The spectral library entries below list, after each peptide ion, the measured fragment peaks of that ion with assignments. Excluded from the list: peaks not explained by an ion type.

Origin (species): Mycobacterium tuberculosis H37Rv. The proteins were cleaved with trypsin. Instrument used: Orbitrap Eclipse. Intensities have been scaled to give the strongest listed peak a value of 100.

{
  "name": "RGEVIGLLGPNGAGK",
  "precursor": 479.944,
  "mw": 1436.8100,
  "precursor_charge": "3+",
  "msms": [[725.430, 63.5, "b7"], [697.435, 51.4, "a7"], [612.346, 100.0, "b6"], [600.310, 37.6, "y7"], [543.291, 15.6, "y6"], [442.240, 22.1, "b4"], [332.194, 19.0, "y4"], [186.124, 33.0, "y2-18"], [147.113, 17.5, "y1"], [129.102, 23.5, "y1-18"]]
}
Certainty: secure

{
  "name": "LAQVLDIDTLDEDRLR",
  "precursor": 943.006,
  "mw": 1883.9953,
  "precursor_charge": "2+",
  "msms": [[1456.735, 11.2, "y12-17"], [1343.647, 18.3, "y11-17"], [1245.644, 11.9, "y10"], [1228.624, 9.7, "y10-17"], [1227.633, 8.1, "y10-18"], [1132.562, 8.1, "y9"], [1115.537, 21.8, "y9-17"], [1017.534, 29.4, "y8"], [1000.512, 16.8, "y8-17"], [999.524, 16.3, "y8-18"], [934.001, 21.9, "parent-18(2+)"], [886.465, 10.9, "y15(2+)"], [850.948, 8.8, "y14(2+)"], [842.434, 11.9, "y14-17(2+)"], [803.402, 8.2, "y6"], [786.916, 9.6, "y13(2+)"], [786.378, 11.4, "y6-17"], [737.386, 9.8, "y12(2+)"], [688.374, 32.1, "y5"], [680.840, 8.1, "y11(2+)"], [670.364, 19.0, "y5-18"], [640.369, 15.5, "b6"], [623.327, 100.0, "y10(2+)"], [525.341, 8.5, "b5"], [509.271, 51.1, "y8(2+)"], [444.305, 38.8, "y3"], [412.257, 27.6, "b4"], [384.263, 12.5, "a4"], [313.188, 67.8, "b3"], [299.172, 8.4, "internal AQV"], [288.203, 12.7, "y2"], [228.134, 9.3, "internal QV"], [200.139, 8.7, "internal QV-28"], [200.103, 10.8, "internal AQ"], [185.128, 11.8, "b2"], [175.119, 22.6, "y1"]]
}
Certainty: secure

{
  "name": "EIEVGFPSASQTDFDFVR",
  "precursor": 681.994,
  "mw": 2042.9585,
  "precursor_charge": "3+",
  "msms": [[1114.518, 34.6, "y9"], [1027.488, 24.1, "y8"], [1010.468, 19.3, "y8-17"], [899.430, 100.0, "y7"], [798.383, 63.2, "y6"], [685.332, 35.1, "y12(2+)"], [676.326, 40.6, "parent-17(3+)"], [675.332, 20.4, "b6"], [536.283, 25.7, "y4"], [510.258, 19.8, "b5-18"], [505.247, 19.8, "y8-18(2+)"], [453.231, 19.7, "b4-18"], [421.257, 36.6, "y3"], [372.178, 15.9, "b3"], [354.168, 30.8, "b3-18"], [243.135, 20.3, "b2"], [225.123, 20.6, "b2-18"], [215.139, 65.8, "a2"], [185.092, 16.3, "internal PS"], [175.119, 41.4, "y1"], [120.081, 74.4, "imm(F)"]]
}
Certainty: secure